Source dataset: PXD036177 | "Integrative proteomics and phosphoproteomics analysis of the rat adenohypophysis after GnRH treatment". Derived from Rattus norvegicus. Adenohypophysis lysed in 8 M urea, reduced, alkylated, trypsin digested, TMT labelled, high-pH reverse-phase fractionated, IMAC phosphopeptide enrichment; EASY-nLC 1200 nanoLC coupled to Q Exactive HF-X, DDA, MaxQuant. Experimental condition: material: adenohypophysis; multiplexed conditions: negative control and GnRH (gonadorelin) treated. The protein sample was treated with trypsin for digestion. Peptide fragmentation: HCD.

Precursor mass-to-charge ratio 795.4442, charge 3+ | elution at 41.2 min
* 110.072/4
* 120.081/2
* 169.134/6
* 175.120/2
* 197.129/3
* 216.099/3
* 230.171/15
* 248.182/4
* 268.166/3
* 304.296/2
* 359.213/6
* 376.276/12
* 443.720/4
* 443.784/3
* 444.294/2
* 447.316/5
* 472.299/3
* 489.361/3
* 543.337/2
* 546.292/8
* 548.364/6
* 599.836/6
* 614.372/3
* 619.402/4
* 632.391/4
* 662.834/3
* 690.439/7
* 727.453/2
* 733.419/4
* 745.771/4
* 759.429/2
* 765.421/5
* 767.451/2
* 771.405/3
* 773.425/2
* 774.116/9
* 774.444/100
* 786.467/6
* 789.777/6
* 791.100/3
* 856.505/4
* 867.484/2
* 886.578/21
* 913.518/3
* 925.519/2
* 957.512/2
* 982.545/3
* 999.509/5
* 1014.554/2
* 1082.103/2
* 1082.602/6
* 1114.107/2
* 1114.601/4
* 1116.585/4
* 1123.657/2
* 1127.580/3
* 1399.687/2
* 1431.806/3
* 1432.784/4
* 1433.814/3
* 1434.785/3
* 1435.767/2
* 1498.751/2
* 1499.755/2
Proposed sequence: [TMT6plex]-AMNPQDLQNTGVPVAATAK[TMT6plex] (prob. 99%)
Modifications: a TMT 6/10/11-plex tag on the N-terminus and a TMT 6/10/11-plex tag on K19
Chemical formula: C97[13C]8H176N26[15N]2O32S
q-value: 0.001
Measured neutral mass: 2383.311 Da
Order not shown by the fragments: A1-N3, P4-Q5, D6-L7, N9-G11, P13-V14
Identified fragments: y1 376.276 | y2 447.316 | y3 548.364 | y4 619.402 | y5 690.439 | y7^2+ 443.784 | b3 546.292 | b5 771.405 | b7 999.509 | b8 1127.580 | b11 1399.687 | b12 1498.751 | parent-NH3^3+ 789.777 | whole tag 230.171 | b12 isotope 1499.755